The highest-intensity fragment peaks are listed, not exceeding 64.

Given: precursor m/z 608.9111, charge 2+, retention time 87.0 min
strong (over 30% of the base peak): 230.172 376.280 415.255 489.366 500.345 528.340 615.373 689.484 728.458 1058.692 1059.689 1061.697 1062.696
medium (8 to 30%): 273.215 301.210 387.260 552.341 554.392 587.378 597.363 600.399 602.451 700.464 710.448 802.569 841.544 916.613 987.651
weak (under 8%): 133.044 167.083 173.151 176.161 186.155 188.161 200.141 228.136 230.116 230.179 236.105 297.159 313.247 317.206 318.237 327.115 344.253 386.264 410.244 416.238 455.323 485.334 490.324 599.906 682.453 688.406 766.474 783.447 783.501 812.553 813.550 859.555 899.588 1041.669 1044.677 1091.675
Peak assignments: {"376.280": "y1", "489.366": "y2", "602.451": "y3", "689.484": "y4", "802.569": "y5", "916.613": "y6", "301.210": "b1", "415.255": "b2", "528.340": "b3", "615.373": "b4", "728.458": "b5", "841.544": "b6", "899.588": "y6-NH3", "597.363": "b4-H2O", "710.448": "b5-H2O", "273.215": "a1", "387.260": "a2", "500.345": "a3", "587.378": "a4", "700.464": "a5", "813.550": "a6", "599.906": "parent-H2O^2", "600.399": "parent-NH3^2", "200.141": "int. NL-CO", "228.136": "int. NL", "230.172": "tag ion"}
Peptide matches:
1) [TMT6plex]-ANLSILK[TMT6plex] (75%)
2) [TMT6plex]-ANISLLK[TMT6plex] (25%)
I/L variants: identical fragment masses.

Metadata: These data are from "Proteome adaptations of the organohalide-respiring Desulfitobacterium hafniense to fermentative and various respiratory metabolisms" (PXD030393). The analysed material came from Desulfitobacterium hafniense DCB-2. Sample conditions: strain: DCB-2; material: cells; extract: OFF-Gel peptide fraction; fraction: 12. Peptides were produced with trypsin as the protease. Instrument: Orbitrap Fusion Lumos; fragmentation: HCD.